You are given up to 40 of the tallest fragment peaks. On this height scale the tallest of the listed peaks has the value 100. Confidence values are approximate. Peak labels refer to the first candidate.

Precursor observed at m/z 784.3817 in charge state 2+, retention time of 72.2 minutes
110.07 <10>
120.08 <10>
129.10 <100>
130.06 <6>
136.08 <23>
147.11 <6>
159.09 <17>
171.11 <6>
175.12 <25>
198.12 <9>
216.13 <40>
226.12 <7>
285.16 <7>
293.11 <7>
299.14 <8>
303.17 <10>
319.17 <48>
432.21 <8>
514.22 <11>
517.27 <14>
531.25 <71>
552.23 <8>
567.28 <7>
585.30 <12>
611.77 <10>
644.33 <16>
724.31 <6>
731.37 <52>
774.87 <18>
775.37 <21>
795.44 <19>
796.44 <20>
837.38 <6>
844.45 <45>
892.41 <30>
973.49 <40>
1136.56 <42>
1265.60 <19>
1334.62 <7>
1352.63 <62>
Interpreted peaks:
136.08: immonium Y
175.12: y1
198.12: b2-H2O
216.13: b2
285.16: b3-H2O
293.11: int. EY
303.17: b3
319.17: y3
432.21: b4
514.22: y5-NH3
531.25: y5
644.33: y6
731.37: y7
775.37: p-H2O++
844.45: y8
973.49: y9
1136.56: y10
1265.60: y11
1334.62: y12-H2O
1352.63: y12
Interpretation: SKSEYELSIPDSGR
Conf.: 0.99
Modified residues: none
Mass error: -2.4 ppm
Share of listed intensity explained: 64%
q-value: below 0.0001
Measured neutral mass: 1566.749 Da
Residues the ladder does not order: S1-K2, P10-D11, S12-G13

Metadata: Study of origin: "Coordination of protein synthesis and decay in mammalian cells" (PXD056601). The sample under study is from Mus musculus. Protease for the digest: trypsin. Acquisition details: instrument Orbitrap Exploris 480, fragmentation HCD.